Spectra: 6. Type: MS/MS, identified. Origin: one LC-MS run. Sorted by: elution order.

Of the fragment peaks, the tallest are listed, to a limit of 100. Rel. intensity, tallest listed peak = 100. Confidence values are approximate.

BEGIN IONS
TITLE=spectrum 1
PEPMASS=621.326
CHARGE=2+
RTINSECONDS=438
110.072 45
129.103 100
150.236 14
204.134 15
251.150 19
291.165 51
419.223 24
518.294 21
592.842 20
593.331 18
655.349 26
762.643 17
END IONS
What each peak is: y2+ 204.134; y3+ 291.165; y4+ 419.223; y5+ 518.294; y6+ 655.349; y1-H2O+ 129.103; int IH 251.150; imm(H) 110.072
Best candidate: KDETIHVQSGK
Conf.: high, 99%
Could also be: none close

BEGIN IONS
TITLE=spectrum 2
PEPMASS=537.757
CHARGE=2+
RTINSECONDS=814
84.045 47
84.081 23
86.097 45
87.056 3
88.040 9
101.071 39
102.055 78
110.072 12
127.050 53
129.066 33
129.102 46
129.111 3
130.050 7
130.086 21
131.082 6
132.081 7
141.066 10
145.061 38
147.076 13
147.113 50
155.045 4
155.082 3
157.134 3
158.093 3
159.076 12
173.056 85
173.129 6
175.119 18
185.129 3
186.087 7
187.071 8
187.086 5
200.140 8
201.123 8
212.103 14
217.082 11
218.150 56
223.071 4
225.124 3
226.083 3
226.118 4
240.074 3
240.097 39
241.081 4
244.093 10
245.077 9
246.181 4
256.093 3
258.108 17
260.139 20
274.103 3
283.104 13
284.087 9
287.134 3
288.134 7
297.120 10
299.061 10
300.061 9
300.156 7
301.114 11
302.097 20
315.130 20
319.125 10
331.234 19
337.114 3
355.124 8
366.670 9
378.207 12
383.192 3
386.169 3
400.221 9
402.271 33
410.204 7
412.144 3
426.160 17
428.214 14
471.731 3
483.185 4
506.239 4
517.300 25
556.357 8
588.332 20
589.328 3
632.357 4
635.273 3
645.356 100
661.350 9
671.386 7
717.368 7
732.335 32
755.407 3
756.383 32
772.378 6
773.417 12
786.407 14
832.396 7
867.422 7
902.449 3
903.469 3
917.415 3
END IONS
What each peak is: y1+ 147.113; y2+ 218.150; y3+ 331.234; y4+ 402.271; y5+ 517.300; y6+ 588.332; y7+ 645.356; y8+ 773.417; b2+ 173.056; b3+ 302.097; y1-H2O+ 129.102; y1-NH3+ 130.086; y2-H2O+ 200.140; y2-NH3+ 201.123; y8-H2O+ 755.407; y8-NH3+ 756.383; y8-H2O++ 378.207; b2-H2O+ 155.045; b3-H2O+ 284.087; b4-H2O+ 412.144; a2+ 145.061; a3+ 274.103; int GAD 244.093; int ADA 258.108; int EQG-H2O 297.120; int DAL 300.156; int EQG 315.130; int EQGA 386.169; imm(E-H2O) 84.045; imm(K-NH3) 84.081; imm(L/I) 86.097; imm(D) 88.040; imm(Q) 101.071; imm(E) 102.055
Best candidate: GDEQGADALAK
Conf.: high, 99%
Could also be: none close

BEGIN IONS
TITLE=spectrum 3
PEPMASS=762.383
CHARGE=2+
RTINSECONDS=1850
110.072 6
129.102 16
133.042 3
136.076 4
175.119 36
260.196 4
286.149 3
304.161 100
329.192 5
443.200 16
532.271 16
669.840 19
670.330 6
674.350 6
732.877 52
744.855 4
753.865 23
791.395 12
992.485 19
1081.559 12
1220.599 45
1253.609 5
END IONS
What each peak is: y1+ 175.119; y2+ 304.161; y4+ 532.271; y9+ 1081.559; y11+ 1253.609; b4+ 443.200; b9+ 992.485; b11+ 1220.599; y2-H2O+ 286.149; precursor-NH3++ 753.865; imm(H) 110.072
Best candidate: NRGDLHALDIDER
Conf.: fairly high, 90%
Could also be: none close

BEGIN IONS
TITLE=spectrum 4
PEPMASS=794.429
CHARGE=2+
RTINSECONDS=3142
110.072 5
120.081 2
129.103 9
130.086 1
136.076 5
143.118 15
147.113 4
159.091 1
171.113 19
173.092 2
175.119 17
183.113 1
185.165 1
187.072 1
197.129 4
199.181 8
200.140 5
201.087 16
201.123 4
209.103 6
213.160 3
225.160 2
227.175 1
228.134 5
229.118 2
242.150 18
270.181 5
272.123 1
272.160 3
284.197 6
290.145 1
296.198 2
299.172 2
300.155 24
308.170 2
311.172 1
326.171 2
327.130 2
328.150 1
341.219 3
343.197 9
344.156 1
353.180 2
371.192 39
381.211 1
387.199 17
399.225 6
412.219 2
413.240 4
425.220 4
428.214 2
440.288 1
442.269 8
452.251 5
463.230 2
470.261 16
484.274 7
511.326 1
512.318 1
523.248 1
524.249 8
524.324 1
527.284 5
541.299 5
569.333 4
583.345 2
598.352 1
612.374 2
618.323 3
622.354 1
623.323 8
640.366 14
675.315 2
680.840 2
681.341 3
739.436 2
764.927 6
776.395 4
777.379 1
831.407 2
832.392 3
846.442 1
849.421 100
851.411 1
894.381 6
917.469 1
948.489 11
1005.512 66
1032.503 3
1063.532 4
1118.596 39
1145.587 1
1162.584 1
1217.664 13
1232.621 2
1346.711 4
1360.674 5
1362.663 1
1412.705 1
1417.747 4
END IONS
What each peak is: y1+ 175.119; y2+ 290.145; y3+ 387.199; y5+ 623.323; y7+ 849.421; y8+ 948.489; y9+ 1005.512; y10+ 1118.596; y11+ 1217.664; y12+ 1346.711; y13+ 1417.747; b2+ 171.113; b3+ 242.150; b4+ 371.192; b5+ 470.261; b6+ 583.345; b7+ 640.366; b8+ 739.436; y7-H2O+ 831.407; y7-NH3+ 832.392; b4-H2O+ 353.180; b5-H2O+ 452.251; b7-H2O+ 622.354; a2+ 143.118; a4+ 343.197; a5+ 442.269; a7+ 612.374; int AE-CO 173.092; int VL-CO 185.165; int VP 197.129; int AE 201.087; int EV-CO 201.123; int VL 213.160; int EV 229.118; int VLG 270.181; int VAE 300.155; int VPE 326.171; int VAEV 399.225; int AEVL 413.240; int PEVH 463.230; imm(H) 110.072
Best candidate: AVAEVLGVPEVHPDR
Conf.: high, 99%
Could also be: none close

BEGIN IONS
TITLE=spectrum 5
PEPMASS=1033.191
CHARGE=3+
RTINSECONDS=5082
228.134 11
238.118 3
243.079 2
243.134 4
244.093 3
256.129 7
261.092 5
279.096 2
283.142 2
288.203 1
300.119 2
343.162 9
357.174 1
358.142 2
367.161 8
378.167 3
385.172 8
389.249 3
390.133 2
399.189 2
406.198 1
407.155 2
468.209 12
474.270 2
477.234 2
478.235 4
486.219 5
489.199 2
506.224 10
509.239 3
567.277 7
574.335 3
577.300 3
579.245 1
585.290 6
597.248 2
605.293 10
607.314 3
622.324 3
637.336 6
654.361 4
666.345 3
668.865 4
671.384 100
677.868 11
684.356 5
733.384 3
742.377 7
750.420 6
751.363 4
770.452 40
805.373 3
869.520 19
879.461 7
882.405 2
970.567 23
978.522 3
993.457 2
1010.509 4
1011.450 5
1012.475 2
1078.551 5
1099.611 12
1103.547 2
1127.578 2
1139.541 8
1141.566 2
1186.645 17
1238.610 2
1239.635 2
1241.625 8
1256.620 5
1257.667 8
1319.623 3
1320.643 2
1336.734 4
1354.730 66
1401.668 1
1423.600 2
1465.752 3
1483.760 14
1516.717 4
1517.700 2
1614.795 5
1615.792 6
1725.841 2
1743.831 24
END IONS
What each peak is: y2+ 288.203; y3+ 389.249; y5+ 574.335; y6+ 671.384; y7+ 770.452; y8+ 869.520; y9+ 970.567; y10+ 1099.611; y11+ 1186.645; y12+ 1257.667; y18++ 1010.509; b2+ 228.134; b3+ 343.162; b4+ 506.224; b5+ 605.293; b6+ 733.384; b9+ 1078.551; b10+ 1241.625; b12+ 1483.760; b12++ 742.377; b13+ 1614.795; b14+ 1743.831; y6-NH3+ 654.361; y13-H2O+ 1336.734; y13-H2O++ 668.865; b4-NH3+ 489.199; b12-H2O+ 1465.752; a5+ 577.300; int PAS-H2O 238.118; int EM-H2O 243.079; int LE 243.134; int QD 244.093; int PAS 256.129; int EM 261.092; int DY 279.096; int PGQ 283.142; int MEP 358.142; int DYV 378.167; int EPAS 385.172; int EME 390.133; int YLE 406.198; int QDY 407.155; int KPTF 474.270; int PASET 486.219; int PTFY 509.239; int PASETV 585.290; int PTFYL 622.324; int PTFYLE 751.363; b13+ isotope 1615.792
Best candidate: VQDYVKPTFYLEMEPASETVVPGQTLR
Conf.: high, 99%
Could also be: none close

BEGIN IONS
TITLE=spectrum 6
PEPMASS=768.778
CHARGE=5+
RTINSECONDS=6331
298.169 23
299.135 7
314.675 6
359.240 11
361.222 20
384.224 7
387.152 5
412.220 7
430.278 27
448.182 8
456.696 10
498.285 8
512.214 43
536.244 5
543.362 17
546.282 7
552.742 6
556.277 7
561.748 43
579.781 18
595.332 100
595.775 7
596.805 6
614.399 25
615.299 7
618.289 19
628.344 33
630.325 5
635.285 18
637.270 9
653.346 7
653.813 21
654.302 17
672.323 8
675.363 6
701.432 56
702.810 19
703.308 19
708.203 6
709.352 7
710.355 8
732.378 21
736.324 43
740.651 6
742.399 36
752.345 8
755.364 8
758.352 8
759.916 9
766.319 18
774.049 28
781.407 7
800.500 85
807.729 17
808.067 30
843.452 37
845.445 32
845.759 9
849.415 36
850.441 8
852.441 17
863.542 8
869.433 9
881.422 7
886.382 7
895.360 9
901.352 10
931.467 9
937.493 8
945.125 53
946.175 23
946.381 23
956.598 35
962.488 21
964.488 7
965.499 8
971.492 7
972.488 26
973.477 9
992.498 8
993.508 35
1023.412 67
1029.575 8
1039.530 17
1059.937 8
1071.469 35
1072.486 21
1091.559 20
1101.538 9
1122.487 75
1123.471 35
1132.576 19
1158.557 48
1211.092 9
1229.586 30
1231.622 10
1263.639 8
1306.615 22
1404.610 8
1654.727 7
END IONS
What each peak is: y3+ 361.222; y4+ 498.285; y5+ 595.332; y5++ 298.169; y6+ 742.399; y7+ 843.452; y8+ 972.488; y9+ 1101.538; y10+ 1158.557; y10++ 579.781; y11+ 1229.586; y11++ 615.299; y19++ 1039.530; y22+++ 774.049; y23++ 1211.092; y23+++ 807.729; b5+ 637.270; b6+ 766.319; b7+ 895.360; b7++ 448.182; b8+ 1023.412; b8++ 512.214; b9+ 1122.487; b9++ 561.748; b10++ 618.289; b11+ 1306.615; b11++ 653.813; b12++ 710.355; b9-H2O++ 552.742; b13-NH3++ 752.345; int EEQ 387.152; y23+++ isotope 808.067
Best candidate: THPDWEEQVLALTGGQGVDHVLEVAGEETFPHSVR
Conf.: high, 99%
Could also be: none close

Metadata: Species of origin: Myxococcus xanthus DK 1622. Sample details: strain: DK1622 derivative. Digestion enzyme: trypsin. Acquisition instrument: Q Exactive.